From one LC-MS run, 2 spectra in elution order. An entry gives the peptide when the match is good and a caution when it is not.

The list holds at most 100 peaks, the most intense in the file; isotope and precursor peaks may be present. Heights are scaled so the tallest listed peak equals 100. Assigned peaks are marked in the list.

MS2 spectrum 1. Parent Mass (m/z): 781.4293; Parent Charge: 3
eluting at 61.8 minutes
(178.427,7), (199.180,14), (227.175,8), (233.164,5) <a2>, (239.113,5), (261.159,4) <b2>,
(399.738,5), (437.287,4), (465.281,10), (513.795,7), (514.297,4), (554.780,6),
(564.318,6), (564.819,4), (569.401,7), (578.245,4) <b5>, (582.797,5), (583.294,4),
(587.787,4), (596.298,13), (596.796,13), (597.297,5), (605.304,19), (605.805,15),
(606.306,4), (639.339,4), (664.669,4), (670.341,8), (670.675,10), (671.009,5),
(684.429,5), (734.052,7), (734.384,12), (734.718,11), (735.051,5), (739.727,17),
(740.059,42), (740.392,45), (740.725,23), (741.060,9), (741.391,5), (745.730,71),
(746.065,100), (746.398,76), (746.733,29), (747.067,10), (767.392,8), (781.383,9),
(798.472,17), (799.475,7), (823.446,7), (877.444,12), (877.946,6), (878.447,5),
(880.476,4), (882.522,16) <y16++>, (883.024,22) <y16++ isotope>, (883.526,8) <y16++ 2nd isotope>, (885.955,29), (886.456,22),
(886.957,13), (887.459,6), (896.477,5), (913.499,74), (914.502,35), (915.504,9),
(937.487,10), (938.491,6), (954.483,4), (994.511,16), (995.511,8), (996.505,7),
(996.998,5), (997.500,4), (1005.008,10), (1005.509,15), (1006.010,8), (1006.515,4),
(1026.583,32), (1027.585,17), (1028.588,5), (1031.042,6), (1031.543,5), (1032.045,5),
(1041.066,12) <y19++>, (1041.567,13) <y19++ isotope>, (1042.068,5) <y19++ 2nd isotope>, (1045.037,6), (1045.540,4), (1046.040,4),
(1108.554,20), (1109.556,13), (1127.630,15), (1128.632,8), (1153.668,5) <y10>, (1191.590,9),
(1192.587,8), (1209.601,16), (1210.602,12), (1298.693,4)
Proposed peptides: {"LFDSDPITVTVPVEVSRKNPK with an M+1 precursor": "very low", "KILQAFPDMHNSSISKILGSR": "very low"}

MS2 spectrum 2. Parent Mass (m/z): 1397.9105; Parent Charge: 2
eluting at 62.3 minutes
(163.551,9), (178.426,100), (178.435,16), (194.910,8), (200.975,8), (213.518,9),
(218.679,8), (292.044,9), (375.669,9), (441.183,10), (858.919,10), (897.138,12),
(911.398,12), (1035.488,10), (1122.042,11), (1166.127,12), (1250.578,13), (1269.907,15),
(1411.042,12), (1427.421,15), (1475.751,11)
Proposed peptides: none found

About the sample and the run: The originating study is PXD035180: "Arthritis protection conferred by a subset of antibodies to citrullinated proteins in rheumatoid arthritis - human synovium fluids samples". The sample is from Homo sapiens. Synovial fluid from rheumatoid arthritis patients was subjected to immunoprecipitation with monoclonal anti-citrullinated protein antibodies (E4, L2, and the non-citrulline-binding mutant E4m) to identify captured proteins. Experimental condition: material: synovial fluid, immunoprecipitated; clinical group: rheumatoid arthritis. Peptides were generated by digestion with trypsin. Which instrument and fragmentation? Orbitrap Fusion Lumos and HCD.